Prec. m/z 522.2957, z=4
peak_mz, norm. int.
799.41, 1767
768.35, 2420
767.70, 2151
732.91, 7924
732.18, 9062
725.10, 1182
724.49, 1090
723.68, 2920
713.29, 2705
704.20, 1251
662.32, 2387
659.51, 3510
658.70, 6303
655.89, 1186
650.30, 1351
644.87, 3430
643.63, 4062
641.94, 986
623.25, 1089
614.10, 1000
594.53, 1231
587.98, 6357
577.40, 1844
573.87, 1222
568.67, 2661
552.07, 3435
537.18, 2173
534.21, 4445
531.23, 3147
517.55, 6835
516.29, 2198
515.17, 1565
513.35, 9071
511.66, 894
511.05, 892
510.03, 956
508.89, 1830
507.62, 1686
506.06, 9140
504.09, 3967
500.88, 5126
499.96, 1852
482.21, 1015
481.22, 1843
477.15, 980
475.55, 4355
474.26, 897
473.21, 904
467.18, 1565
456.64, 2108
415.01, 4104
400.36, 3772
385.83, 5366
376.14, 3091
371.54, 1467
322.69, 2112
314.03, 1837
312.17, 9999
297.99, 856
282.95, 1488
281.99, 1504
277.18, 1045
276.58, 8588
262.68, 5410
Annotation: y1 +K[TMT6plex] (376.14) | y2 +T (477.15) | y3 +G (534.21) | y4 +Q (662.32) | y5 +H (799.41) | y7 2+ +LI (513.35) | y8 2+ +Q (577.40) | y9 2+ +Y (658.70) | y10 2+ +F (732.18) | b2 +[TMT6plex]-GQ (415.01) | b3 +H (552.07) | b3 2+ (276.58) | b4 +A (623.25) | b4 2+ (312.17) | b6 2+ +FY (467.18) | b7 2+ +Q (531.23) | b8 2+ +L (587.98) | y11 2+ or b11-H2O 2+ (767.70)
Proposed peptide: [TMT6plex]-GQHAFYQLIHQGTK[TMT6plex]
Assignment confidence: 99%
Precursor error: +0.6 ppm; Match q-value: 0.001; Specificity: one end was not made by the enzyme; Residues whose order the peaks leave open: G1-Q2

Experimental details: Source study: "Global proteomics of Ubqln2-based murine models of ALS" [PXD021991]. The study covers Homo sapiens and Mus musculus. Conditions of this sample: material: hippocampus; tmt channels: Ubqln2 knockout and wild type littermates mixed; method: TMT10-plex SPS-MS3, Orbitrap Fusion; fraction: 6. Digestion enzyme: trypsin. The fragments were produced by CID. MS2 resolution: low (0.5 m/z tolerance).